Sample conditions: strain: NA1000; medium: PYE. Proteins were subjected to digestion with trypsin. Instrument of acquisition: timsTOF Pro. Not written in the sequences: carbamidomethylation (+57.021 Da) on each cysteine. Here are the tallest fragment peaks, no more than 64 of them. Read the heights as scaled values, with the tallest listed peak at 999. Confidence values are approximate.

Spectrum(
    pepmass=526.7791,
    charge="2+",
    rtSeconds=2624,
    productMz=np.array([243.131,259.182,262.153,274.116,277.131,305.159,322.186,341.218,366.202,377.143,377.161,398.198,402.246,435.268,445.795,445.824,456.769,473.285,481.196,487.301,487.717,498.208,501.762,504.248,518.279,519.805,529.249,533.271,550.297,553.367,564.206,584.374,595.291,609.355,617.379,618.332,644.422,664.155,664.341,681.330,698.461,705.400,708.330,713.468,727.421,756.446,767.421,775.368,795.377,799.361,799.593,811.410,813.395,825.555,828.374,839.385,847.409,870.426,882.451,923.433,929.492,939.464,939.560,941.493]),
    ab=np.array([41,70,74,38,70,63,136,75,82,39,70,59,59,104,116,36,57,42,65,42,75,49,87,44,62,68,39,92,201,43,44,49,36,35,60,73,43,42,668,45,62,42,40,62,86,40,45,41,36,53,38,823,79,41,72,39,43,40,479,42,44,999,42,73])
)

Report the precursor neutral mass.
1051.544 Da. Working: subtract the proton mass 1.00728 from the m/z, then multiply by 2.

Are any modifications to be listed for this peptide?
No.

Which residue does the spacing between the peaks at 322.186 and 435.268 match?
That is a gap of 113.082, so it matches leucine or isoleucine (L/I) (residue mass 113.084).

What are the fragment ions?
y2: 322.186
y3: 435.268
y4: 550.297
y5: 664.341
y6: 811.410
y7: 882.451
y8: 939.464
y2-NH3: 305.159
y4-NH3: 533.271
FND internal: 377.143

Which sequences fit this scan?
IGAFNDLFR
Probability correct: 0.99
Other contenders: none close